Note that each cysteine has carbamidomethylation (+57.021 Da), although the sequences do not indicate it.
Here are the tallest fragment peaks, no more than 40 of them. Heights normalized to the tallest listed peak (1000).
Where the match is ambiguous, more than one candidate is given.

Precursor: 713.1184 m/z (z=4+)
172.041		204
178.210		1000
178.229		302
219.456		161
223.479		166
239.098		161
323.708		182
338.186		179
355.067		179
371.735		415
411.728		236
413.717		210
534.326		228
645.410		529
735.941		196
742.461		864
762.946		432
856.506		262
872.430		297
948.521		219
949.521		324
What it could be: {"ESIKDLADYASK[GG]NLEAMNPPLFLR": 0.50, "ESIK[GG]DLADYASKNLEAMNPPLFLR": 0.10}
These differ only in where the modification sits.
Explained peaks, assuming the first:
371.735: y(6)²⁺
645.410: y(5)
742.461: y(6)
856.506: y(7)
872.430: b(8)

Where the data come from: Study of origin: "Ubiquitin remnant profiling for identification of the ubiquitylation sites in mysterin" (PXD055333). The sample is from Homo sapiens. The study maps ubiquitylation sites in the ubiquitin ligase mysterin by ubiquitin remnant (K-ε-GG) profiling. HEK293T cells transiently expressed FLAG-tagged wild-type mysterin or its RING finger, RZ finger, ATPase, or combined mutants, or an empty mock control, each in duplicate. Conditions of this sample: strain: HEK293T; material: cells; genotype: mysterin RZ finger mutant (H4509A) overexpression; extract: K-ε-GG ubiquitin remnant peptide enrichment. Proteins were cut into peptides with trypsin. The instrument in this experiment was Orbitrap Fusion Lumos; ions were fragmented by HCD.